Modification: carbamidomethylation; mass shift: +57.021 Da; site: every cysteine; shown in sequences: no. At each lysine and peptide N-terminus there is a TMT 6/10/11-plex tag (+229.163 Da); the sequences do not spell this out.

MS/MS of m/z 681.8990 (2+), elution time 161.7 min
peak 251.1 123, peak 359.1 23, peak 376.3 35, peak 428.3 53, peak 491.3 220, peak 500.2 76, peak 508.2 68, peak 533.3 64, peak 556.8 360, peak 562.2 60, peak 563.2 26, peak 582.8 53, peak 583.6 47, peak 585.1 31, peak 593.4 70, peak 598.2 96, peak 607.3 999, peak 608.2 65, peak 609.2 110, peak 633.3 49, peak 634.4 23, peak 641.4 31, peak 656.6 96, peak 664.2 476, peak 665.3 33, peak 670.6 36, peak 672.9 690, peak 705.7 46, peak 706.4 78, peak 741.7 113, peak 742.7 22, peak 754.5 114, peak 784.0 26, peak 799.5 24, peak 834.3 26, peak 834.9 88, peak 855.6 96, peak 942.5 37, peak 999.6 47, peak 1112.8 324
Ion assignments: 251.1 [y(2)]; 508.2 [y(5)]; 609.2 [y(6)]; 641.4 [b(4)]; 672.9 [parent-H2O^2+]; 754.5 [b(5)]; 855.6 [b(6)]; 942.5 [b(7)]; 999.6 [b(8)]; 1112.8 [b(9)]
Ranked matches:
1. AINLLTSGLTM (0.99)
Elemental formula: C57[13C]4H108N13[15N]O18S | Intensity explained: 32% | Cleavage: one end was not made by the enzyme

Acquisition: Biological source: Paratrimastix pyriformis. Sample conditions: material: cells; tmt channels: differential centrifugation subcellular fractions (LOPIT). The sample was digested using trypsin. The mass spectrometer used was Orbitrap Fusion, with CID as the fragmentation method. Fragment tolerance: 0.5 m/z.